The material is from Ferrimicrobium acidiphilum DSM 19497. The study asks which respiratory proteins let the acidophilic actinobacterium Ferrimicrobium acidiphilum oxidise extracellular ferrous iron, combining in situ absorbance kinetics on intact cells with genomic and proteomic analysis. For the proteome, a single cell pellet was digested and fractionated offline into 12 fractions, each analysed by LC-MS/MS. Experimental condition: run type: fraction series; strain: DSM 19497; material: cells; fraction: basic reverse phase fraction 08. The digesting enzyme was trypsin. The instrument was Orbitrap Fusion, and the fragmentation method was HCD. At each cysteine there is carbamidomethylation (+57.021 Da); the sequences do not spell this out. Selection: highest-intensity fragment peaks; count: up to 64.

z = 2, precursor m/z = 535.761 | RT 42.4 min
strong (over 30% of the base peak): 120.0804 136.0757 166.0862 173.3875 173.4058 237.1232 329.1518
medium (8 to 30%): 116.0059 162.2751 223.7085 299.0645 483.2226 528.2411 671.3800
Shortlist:
* AGADNVLTYF - probable, 85%
Modifications: none
Molecular formula: C49H71N11O16
Calculated monoisotopic mass: 1069.5080 Da
Cleavages seen: 3 of 9
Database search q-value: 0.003
Taxon: Ferrimicrobium acidiphilum
Neutral mass: 1069.507 Da
Specificity: one end was not made by the enzyme
Peaks accounted for:
136.08: imm(Y)
166.09: y1
329.15: y2
120.08: imm(F)
528.24: b6